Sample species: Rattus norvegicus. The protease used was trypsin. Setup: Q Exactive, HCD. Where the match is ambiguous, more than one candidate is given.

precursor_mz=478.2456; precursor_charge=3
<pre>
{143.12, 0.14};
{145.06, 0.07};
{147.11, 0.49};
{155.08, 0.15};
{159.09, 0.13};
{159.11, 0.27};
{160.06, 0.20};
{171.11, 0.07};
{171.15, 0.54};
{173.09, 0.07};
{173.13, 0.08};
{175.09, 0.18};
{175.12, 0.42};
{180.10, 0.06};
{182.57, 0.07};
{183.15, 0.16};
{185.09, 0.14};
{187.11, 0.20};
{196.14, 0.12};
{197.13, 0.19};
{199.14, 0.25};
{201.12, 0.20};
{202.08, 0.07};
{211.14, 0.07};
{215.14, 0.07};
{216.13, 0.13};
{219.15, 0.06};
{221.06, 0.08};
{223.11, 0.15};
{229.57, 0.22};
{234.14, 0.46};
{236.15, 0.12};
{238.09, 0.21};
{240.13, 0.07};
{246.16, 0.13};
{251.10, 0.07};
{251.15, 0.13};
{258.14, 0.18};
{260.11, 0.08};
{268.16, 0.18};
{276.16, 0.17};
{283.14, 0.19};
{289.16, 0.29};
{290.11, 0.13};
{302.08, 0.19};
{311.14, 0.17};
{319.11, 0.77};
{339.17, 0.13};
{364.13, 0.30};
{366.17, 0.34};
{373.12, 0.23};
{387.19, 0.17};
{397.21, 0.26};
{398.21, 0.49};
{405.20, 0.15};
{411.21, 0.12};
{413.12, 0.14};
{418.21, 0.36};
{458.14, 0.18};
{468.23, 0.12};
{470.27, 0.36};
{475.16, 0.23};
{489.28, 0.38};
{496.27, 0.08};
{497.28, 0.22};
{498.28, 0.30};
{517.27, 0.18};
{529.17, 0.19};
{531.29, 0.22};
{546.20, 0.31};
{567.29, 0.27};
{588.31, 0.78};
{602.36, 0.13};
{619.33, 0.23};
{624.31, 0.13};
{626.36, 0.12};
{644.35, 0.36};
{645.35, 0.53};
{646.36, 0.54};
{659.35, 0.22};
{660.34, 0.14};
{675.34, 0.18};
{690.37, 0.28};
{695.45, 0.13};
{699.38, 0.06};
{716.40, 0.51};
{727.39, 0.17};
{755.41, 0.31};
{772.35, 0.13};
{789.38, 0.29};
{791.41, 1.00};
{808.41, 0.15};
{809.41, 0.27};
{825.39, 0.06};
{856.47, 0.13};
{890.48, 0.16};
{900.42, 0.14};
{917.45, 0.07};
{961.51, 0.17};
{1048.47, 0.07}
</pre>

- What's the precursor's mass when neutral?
  With 1.00728 as the proton mass, (m/z − 1.00728) × 3 = 1431.715 Da.

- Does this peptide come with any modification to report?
  No, none to report.

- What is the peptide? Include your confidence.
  {"VVSVMQNSGLENR": "99%"}

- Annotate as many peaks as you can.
    171.15 a2
  175.12 y1
  199.14 b2
  240.13 internal-SGL-H2O
  258.14 internal-SGL
  268.16 b3-H2O
  289.16 y2
  387.19 internal-SGLE
  418.21 y3
  531.29 y4
  588.31 y5
  644.35 b6
  675.34 y6
  772.35 y7-NH3
  789.38 y7
  900.42 y8-NH3
  917.45 y8
  1048.47 y9

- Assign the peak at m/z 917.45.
  The peak at m/z 917.45 is the ion y8, which here means the last 8 residues (QNSGLENR), charge 1+.